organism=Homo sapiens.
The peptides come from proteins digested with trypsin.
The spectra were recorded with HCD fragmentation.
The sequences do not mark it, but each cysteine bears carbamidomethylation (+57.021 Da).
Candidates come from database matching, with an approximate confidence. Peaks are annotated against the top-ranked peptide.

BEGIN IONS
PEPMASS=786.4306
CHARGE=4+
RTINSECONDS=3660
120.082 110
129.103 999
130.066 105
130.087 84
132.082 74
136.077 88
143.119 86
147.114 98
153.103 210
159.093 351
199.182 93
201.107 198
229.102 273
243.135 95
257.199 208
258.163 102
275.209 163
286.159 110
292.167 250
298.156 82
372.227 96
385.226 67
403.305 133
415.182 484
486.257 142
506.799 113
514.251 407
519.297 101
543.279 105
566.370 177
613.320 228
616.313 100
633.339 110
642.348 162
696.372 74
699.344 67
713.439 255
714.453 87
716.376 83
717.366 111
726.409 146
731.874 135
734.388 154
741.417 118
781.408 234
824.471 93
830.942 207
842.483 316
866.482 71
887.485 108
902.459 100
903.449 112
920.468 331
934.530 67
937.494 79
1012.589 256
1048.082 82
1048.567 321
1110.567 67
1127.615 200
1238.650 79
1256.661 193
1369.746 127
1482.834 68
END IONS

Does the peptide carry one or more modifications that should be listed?
Negative.

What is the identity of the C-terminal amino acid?
K, that is, lysine.

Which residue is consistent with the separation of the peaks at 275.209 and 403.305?
The difference is 128.096, which corresponds to lysine (K), residue mass 128.095.

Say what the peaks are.
mz,ion
120.082,immonium F
129.103,y1-18
130.087,y1-17
136.077,immonium Y
147.114,y1
159.093,immonium W
201.107,int(PM-28)
229.102,int(PM)
243.135,int(LE)
257.199,y2-18
258.163,int(WV-28)
275.209,y2
286.159,int(WV)
292.167,int(YK)
372.227,b4
385.226,int(WVV)
403.305,y3
415.182,int(PMW)
506.799,y8^2
514.251,int(PMWV)
519.297,b5
543.279,int(WKPM)
566.370,y4
613.320,int(PMWVV)
616.313,b6-17
633.339,b6
713.439,y5
716.376,b7-18
717.366,b7-17
726.409,int(PMWVVL)
731.874,b12^2
734.388,b7
781.408,b13^2
824.471,y6-18
830.942,b14^2
842.483,y6
887.485,b15^2
902.459,b8-18
903.449,b8-17
920.468,b8
1012.589,y8
1048.082,y17^2
1048.567,b9
1127.615,y9
1238.650,y10-18
1256.661,y10
1369.746,y11
1482.834,y12

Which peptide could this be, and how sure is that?
KGSVFNTWKPMWVVLLEDGIEFYKKK
Probability correct: 99%

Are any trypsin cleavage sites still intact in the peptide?
3, located after K1, K24 and K25.

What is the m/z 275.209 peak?
Peak m/z 275.209 -> y2: the last 2 residues (KK), charge 1+.